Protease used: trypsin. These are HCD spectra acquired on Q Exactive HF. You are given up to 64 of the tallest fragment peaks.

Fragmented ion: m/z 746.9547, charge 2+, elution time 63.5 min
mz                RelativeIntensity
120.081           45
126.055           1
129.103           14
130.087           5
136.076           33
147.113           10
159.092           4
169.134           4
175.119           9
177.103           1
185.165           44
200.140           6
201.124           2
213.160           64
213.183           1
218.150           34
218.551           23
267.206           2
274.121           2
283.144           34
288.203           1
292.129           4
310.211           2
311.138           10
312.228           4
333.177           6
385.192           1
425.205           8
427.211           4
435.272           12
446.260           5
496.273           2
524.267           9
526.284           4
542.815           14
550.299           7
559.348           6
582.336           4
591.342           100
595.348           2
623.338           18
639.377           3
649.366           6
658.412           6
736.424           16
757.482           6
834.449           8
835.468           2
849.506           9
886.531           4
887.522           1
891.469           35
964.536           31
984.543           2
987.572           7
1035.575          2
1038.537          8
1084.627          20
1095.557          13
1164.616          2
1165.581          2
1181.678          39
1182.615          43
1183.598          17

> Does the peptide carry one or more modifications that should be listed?
Negative.

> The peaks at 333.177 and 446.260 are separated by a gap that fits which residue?
The gap is 113.083, which matches leucine or isoleucine (L/I), residue mass 113.084.

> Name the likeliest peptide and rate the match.
VLVPPTEVVILDAK
Match confidence: 99%
Close rivals: none close

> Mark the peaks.
147.113 y1; 218.150 y2; 333.177 y3; 446.260 y4; 559.348 y5; 658.412 y6; 757.482 y7; 886.531 y8; 987.572 y9; 1084.627 y10; 542.815 y10^2; 1181.678 y11; 591.342 y11^2; 213.160 b2; 312.228 b3; 736.424 b7; 129.103 y1-18; 130.087 y1-17; 200.140 y2-18; 201.124 y2-17; 582.336 y11-18^2; 185.165 a2; 310.211 LVP internal; 425.205 PPTE internal; 526.284 PTEVV internal; 623.338 PPTEVV internal
Apparently also in the isolation window: FYSGFGGQVDFIR [z=2] - 175.119 y1; 288.203 y2; 311.138 b2; 435.272 y3; 550.299 y4; 649.366 y5; 834.449 y7; 891.469 y8; 1038.537 y9; 1095.557 y10